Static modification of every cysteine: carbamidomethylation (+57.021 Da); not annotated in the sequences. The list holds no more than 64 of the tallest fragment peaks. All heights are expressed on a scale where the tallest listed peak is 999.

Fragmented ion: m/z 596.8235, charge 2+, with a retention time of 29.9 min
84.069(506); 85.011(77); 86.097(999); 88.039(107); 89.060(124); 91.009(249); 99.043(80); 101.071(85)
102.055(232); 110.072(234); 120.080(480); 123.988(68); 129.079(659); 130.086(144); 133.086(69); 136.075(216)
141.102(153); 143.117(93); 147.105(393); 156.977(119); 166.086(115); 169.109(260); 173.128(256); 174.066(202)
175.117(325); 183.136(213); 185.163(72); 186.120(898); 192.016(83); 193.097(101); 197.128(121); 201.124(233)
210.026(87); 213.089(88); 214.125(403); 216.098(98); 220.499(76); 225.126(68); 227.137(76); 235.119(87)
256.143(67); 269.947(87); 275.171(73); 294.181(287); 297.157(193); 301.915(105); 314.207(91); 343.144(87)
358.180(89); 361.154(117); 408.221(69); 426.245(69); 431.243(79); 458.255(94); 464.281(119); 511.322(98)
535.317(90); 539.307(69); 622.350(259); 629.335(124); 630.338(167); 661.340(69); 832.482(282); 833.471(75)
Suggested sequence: NVM[Oxidation]PLSAGLFK
Confidence in the match: 0.99
Other possibilities: nothing close
Formula: C54H89N13O15S; Mass error: +0.2 ppm; Share of listed intensity explained: 33%; From protein: Ryanodine receptor 2 (Ryr2, E9Q401); Protein positions: 1563-1573; Neutral mass: 1191.632 Da
Peak assignments: 86.097 [immonium L/I], 186.120 [a2], 120.080 [immonium F], 294.181 [y2], 832.482 [y8], 622.350 [y6], 130.086 [y1-NH3], 464.281 [y4], 361.154 [b3], 216.098 [int SAG], 535.317 [y5], 343.144 [b3-H2O]

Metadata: The sample was obtained from Mus musculus. Sample details: strain: C57BL/6J; material: brain extracellular vesicles. Protease for the digest: trypsin. Data were collected on Q Exactive HF.